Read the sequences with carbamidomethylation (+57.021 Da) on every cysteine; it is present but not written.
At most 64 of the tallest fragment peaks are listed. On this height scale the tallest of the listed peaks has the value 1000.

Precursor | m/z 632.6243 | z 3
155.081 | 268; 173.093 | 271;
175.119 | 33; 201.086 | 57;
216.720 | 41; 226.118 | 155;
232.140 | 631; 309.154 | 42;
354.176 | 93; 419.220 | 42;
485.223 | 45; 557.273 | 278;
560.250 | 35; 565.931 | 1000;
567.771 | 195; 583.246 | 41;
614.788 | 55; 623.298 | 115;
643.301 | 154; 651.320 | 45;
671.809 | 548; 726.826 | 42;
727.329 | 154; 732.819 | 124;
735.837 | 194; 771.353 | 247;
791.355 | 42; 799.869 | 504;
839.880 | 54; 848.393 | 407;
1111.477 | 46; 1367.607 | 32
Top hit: AEPGAQGGDAAGDRQAPDGR
Estimated probability: 99%
PTMs: none | Chemical formula: C74H118N28O31 | Calculated mass: 1894.8518 Da | Explained intensity: 87% | Backbone bonds with an ion: 11 of 19 | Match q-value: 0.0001 | Protein: Exopolyphosphatase (FRAAL0968, Q0RS31) | Residues: 22-41 | Protein's organism: Frankia alni | Residues the ladder does not order: A1-E2, A10-A16, P17-D18
Interpreted peaks: 175.119 -> y1 +R; 232.140 -> y2 +G; 557.273 -> y11^2; 614.788 -> y12^2 +D; 643.301 -> y13^2 +G; 671.809 -> y14^2 +G; 735.837 -> y15^2 +Q; 771.353 -> y16^2 +A; 799.869 -> y17^2 +G; 848.393 -> y18^2 +P; 565.931 -> y18^3; 201.086 -> b2 +AE; 726.826 -> b16^2; 727.329 -> y15-NH3^2; 791.355 -> y17-NH3^2; 839.880 -> y18-NH3^2; 173.093 -> a2; 155.081 -> int PG; 226.118 -> int PGA; 354.176 -> int PGAQ

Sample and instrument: Taxonomy: Frankia alni ACN14a. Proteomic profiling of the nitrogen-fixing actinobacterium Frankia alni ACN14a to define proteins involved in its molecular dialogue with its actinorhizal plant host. The sample: strain: ACN14a. Proteolytic enzyme: trypsin. Mass spectrometer: Q Exactive.